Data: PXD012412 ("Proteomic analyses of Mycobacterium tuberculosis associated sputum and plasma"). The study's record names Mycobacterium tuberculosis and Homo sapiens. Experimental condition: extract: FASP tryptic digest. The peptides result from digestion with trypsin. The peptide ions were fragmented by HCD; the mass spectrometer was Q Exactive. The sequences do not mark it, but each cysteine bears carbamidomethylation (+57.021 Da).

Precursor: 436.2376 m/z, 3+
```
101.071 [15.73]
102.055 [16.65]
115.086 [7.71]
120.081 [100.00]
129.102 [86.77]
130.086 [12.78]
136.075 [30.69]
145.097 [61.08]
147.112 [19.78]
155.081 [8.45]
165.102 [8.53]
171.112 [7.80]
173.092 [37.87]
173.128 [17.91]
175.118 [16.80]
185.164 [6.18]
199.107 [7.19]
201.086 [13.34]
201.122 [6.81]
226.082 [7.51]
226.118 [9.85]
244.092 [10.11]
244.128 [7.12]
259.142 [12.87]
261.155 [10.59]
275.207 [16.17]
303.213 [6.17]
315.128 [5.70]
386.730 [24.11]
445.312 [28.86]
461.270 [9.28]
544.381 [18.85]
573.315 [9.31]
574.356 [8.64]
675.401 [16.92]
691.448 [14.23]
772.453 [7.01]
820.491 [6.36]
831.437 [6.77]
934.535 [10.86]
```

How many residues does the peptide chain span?
The peptide has 12 residues.

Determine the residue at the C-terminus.
Lysine, K.

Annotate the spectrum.
imm. E at 102.055; imm. F at 120.081; y1-H2O at 129.102; y1-NH3 at 130.086; a2 at 145.097; y1 at 147.112; b2-H2O at 155.081; internal-GL at 171.112; b2 at 173.092; internal-AE at 201.086; internal-EN-H2O at 226.082; b3-H2O at 226.118; internal-EN at 244.092; b3 at 244.128; y2 at 275.207; internal-AEN at 315.128; y4 at 445.312; y5 at 544.381; y6 at 691.448; y7 at 820.491; y8 at 934.535

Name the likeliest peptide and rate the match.
TAAENEFVGLKK
Est. probability: 99%
Likely co-fragmented peptide: VPTISINK (2+, m/z 436.26): y2 at 261.155; y4 at 461.270; y5 at 574.356; y6 at 675.401; y7 at 772.453